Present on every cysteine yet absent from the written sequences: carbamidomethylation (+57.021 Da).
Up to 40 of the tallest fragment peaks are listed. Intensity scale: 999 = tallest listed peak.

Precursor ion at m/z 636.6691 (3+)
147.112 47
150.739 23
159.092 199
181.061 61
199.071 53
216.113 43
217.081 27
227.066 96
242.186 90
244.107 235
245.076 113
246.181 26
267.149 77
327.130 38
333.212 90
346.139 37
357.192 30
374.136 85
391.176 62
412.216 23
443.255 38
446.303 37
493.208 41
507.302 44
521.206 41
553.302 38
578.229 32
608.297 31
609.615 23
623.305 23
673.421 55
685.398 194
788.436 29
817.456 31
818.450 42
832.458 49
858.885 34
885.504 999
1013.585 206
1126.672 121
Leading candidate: EDFFGWLKPDNLLSVK [0.99]
Elemental formula: C91H134N20O25 | Mass error: +1.3 ppm | Matched intensity: 85% | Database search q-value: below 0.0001 | Source protein: Arginase (SMACR_03556, A0A8S9A3X1) | Order taken from the database: E1-D2, G5-W6, N11-L12
Peaks accounted for:
- y1, 147.11
- imm W, 159.09
- int GW-CO, 216.11
- a2, 217.08
- b2-H2O, 227.07
- int LK, 242.19
- int GW, 244.11
- b2, 245.08
- y2, 246.18
- int PDN, 327.13
- y3, 333.21
- int GWL, 357.19
- b3-H2O, 374.14
- int FGW, 391.18
- y8(2+), 443.26
- y4, 446.30
- y9(2+), 507.30
- b4-H2O, 521.21
- b5-H2O, 578.23
- y6, 673.42
- y12(2+), 685.40
- y7, 788.44
- y14(2+), 832.46
- y8, 885.50
- y9, 1013.59
- y10, 1126.67

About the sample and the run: This sample is of Sordaria macrospora origin. The peptides come from proteins digested with trypsin.